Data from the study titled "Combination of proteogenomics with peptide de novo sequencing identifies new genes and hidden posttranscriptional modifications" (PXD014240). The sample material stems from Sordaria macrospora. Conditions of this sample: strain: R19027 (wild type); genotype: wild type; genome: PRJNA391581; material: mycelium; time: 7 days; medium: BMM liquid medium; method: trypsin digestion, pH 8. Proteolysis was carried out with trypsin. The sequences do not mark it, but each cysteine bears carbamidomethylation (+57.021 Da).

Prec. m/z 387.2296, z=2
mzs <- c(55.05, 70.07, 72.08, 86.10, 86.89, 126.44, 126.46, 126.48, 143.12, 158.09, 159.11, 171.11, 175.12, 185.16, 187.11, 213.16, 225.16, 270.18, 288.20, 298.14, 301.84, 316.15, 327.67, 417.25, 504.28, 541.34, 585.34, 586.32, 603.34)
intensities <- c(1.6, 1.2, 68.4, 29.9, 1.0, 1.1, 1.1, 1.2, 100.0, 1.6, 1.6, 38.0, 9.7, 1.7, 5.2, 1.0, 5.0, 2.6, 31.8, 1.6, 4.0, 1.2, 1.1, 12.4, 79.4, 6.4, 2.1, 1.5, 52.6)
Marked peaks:
y1: 175.12
y2: 288.20
y3: 417.25
y4: 504.28
y5: 603.34
b2: 171.11
b3: 270.18
y1-NH3: 158.09
y5-H2O: 585.34
y5-NH3: 586.32
a2: 143.12
int VS-CO: 159.11
int VS: 187.11
int VSE-H2O: 298.14
int VSE: 316.15
imm V: 72.08
imm L/I: 86.10
Sequence: GLVSEIR (confidence 0.99)
PTMs: none
Formula: C33H60N10O11
Precursor mass error: +0.4 ppm
Share of listed intensity explained: 94%
Bonds covered: 5 of 6
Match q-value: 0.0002
Protein match: Alpha-galactosidase (SMACR_05810, A0A8S8ZLT1)
Position in protein: 403-409
Precursor neutral mass: 772.445 Da
Order not fixed by the main ion series: G1-L2